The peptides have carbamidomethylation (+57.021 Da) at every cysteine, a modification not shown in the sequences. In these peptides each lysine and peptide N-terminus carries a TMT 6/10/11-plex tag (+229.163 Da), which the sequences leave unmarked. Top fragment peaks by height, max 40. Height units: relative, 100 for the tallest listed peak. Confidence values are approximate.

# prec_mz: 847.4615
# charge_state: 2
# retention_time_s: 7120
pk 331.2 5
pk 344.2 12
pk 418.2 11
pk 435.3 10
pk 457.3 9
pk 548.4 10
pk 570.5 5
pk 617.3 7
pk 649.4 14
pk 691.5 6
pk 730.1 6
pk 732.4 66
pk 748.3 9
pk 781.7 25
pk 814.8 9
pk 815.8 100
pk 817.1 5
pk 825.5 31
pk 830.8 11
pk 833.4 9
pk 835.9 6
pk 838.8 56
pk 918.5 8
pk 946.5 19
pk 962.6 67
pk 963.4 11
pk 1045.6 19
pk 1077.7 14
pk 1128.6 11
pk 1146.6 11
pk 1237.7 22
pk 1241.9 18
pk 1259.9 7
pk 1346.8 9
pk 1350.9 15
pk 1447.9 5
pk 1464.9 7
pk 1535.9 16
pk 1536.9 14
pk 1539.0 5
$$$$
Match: NLCDTLVTLPYR
Conf.: confident
Chemical formula: C72[13C]4H125N18[15N]O22S; Monoisotopic mass: 1692.9072 Da; Precursor mass error: +0.7 ppm; Explained intensity: 59%
Fragment ions: b1 (344.2); y3-NH3 (418.2); y3 (435.3); b2 (457.3); y4 (548.4); b3 (617.3); y5 (649.4); b4 (732.4); y6 (748.3); b5 (833.4); parent-H2O^2 (838.8); a6 (918.5); b6 (946.5); y8 (962.6); y8 iso1 (963.4); b7 (1045.6); y9 (1077.7); b8-H2O (1128.6); b8 (1146.6); y10 (1237.7); b9 (1259.9); y11 (1350.9)

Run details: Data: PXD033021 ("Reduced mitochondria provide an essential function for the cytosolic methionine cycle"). Species: Paratrimastix pyriformis. Recorded for this sample: material: cells; tmt channels: differential centrifugation subcellular fractions (LOPIT). Protein cleavage by trypsin. MS/MS on Orbitrap Fusion, fragmentation by CID. The fragment scans are low resolution (about ±0.5 m/z).